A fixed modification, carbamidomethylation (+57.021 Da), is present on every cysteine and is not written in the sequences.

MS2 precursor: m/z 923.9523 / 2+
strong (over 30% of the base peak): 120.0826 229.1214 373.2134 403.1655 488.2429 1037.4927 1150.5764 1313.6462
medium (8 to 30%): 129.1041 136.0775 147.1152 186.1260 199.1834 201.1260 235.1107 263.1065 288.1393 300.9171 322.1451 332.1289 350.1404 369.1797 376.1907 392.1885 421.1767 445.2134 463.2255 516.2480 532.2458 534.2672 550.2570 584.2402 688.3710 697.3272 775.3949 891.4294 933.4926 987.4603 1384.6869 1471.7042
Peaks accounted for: y1 +K at 147.1152, y3 +PE at 373.2134, y4 +D at 488.2429, y7 +STV at 775.3949, y9 +DF at 1037.4927, y10 +L at 1150.5764, y11 +Y at 1313.6462, y12 +A at 1384.6869, y13 +S at 1471.7042, b2 +ID at 229.1214, b3 +F at 376.1907, b4 +S at 463.2255, b5 +A at 534.2672, b6 +Y at 697.3272, y1-H2O at 129.1041, b4-H2O at 445.2134, b5-H2O at 516.2480, a2 at 201.1260, int FS at 235.1107, int DF at 263.1065, int SAY at 322.1451, int DFS-H2O at 332.1289, int DFS at 350.1404, int YLD at 392.1885, int DFSA at 421.1767, Imm-F at 120.0826, Imm-Y at 136.0775
Call: IDFSAYLDFSTVDPEK
P(correct): 0.99
Formula: C85H123N17O29
Calculated mass: 1845.8673 Da
Backbone bonds with an ion: 10 of 15
Taxon: Carnobacterium maltaromaticum
Observed mass: 1845.890 Da

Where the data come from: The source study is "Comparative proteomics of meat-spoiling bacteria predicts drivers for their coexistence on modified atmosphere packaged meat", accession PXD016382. Sample details: material: bacterial cells; medium: meat simulation medium; time: exponential growth phase. Digestion: trypsin. Spectra were recorded on Q Exactive HF-X using HCD fragmentation.